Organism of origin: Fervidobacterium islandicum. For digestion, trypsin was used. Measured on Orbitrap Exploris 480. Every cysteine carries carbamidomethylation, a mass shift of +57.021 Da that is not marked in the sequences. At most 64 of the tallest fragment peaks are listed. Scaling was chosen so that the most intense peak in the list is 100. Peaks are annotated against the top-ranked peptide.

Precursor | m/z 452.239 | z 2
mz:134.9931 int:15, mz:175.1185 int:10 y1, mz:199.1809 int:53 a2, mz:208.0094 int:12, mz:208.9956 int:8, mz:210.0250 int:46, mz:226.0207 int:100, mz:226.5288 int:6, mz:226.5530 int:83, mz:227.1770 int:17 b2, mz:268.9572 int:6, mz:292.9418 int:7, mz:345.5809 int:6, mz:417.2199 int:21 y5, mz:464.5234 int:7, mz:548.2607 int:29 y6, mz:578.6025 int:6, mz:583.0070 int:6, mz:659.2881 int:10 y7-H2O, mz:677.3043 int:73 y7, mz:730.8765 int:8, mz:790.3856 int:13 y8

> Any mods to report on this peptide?
None to report.

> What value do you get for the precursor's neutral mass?
In daltons, 902.463, from (m/z − 1.00728) × 2.

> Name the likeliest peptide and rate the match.
#1 IIEMGGAGR - 0.99

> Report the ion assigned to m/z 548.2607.
m/z 548.2607 represents y6, namely the last 6 residues (MGGAGR), charge 1+.

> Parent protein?
DUF3798 domain-containing protein (NA23_08375, A0AAI8CMT8), residues 284 to 292.